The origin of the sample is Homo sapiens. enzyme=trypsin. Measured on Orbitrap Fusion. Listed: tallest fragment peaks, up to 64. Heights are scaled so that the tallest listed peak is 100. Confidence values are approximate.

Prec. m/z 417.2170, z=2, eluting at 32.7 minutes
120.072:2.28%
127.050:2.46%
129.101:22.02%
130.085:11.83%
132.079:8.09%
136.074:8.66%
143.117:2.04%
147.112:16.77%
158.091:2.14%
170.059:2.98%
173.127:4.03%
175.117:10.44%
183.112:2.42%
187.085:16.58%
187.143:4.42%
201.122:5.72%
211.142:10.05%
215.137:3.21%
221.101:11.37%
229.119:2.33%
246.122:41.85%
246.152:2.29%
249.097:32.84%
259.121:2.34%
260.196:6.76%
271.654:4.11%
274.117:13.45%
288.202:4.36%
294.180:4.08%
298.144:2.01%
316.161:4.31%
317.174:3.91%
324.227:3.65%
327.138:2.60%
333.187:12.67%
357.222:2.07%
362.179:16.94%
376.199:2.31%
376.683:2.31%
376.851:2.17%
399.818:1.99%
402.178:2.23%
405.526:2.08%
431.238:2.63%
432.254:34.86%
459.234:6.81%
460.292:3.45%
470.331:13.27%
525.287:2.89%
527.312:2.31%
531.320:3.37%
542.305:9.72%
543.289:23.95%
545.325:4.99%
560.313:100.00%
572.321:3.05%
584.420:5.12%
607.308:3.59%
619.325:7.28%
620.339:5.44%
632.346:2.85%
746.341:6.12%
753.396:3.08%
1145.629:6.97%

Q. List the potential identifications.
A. SWQVSAR
Est. probability: 0.98

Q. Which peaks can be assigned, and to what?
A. y1 +R (175.117), y2 +A (246.152), y3 +S (333.187), y4 +V (432.254), y5 +Q (560.313), b2 +SW (274.117), b3 +Q (402.178), y1-NH3 (158.091), y3-NH3 (316.161), y5-H2O (542.305), y5-NH3 (543.289), y5-H2O^2 (271.654), a2 (246.122)

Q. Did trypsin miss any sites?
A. No.